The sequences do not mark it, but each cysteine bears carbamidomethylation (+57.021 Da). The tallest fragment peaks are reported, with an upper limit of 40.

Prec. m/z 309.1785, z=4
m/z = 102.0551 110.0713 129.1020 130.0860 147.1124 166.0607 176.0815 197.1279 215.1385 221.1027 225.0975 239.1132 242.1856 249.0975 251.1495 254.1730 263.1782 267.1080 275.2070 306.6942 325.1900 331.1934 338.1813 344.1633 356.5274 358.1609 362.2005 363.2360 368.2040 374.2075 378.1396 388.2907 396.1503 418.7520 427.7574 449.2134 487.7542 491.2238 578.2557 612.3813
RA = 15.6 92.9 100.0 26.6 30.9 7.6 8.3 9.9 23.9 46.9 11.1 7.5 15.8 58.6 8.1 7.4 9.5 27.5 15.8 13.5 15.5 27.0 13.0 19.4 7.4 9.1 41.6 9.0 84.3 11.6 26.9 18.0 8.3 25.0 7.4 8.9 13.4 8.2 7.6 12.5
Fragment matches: y1 = 147.1124, y2 = 275.2070, y3 = 388.2907, y4++ = 263.1782, y5 = 612.3813, y5++ = 306.6942, y6++ = 363.2360, y7++ = 427.7574, y8+++ = 331.1934, y9+++ = 374.2075, y1-H2O = 129.1020, y1-NH3 = 130.0860, y7-H2O++ = 418.7520, b4-H2O = 491.2238, a2 = 215.1385, internal-ISH = 338.1813, internal-EHE-H2O = 378.1396, internal-EHE = 396.1503, Imm-E = 102.0551, Imm-H = 110.0713
Leading candidate: LEHEISHLKK (99%)
PTMs: none
Chemical formula: C55H92N16O16
Monoisotopic mass: 1232.6877 Da
Explained intensity: 54%
Protein's organism: Homo sapiens
Precursor neutral mass: 1232.685 Da

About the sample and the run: Source organism: Homo sapiens. Enzyme used for proteolysis: trypsin. Fragmentation mode: HCD.